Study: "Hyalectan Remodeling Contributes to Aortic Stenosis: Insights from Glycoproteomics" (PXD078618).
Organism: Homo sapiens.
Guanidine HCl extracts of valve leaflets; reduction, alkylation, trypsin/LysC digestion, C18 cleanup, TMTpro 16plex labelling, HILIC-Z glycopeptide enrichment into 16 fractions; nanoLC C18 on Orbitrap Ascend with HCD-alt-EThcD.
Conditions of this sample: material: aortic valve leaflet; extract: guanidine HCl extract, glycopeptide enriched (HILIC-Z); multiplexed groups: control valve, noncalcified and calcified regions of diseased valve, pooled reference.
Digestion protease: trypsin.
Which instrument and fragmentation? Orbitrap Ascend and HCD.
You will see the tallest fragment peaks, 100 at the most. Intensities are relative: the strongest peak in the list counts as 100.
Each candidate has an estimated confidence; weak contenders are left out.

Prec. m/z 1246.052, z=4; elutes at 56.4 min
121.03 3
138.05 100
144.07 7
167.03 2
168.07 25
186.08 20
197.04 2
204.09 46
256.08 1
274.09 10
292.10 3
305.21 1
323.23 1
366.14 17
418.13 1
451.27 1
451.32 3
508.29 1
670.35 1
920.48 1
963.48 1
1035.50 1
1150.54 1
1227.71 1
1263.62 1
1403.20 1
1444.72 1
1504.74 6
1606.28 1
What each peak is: 138.05 = HexNAc fragment oxonium, 204.09 = HexNAc oxonium, 168.07 = HexNAc-2H2O oxonium, 186.08 = HexNAc-H2O oxonium, 366.14 = HexHexNAc oxonium, 144.07 = HexNAc fragment oxonium, 1504.74 = Y1(2+), 451.32 = y1, 1150.54 = b7, 1403.20 = Y0(2+), 305.21 = intact tag, 920.48 = b5, 1035.50 = b6, 1606.28 = Y2(2+), 1263.62 = b8
Suggested sequence: (tmtpro)-DQC(cam)IVDDITYNVNDTFHK(tmtpro) carrying about 2175 Da of N-glycan of unsettled composition, taking the precursor as the M+1 isotope peak
Confidence in the match: strong
Other contenders: none in contention
Measured neutral mass: 4980.179 Da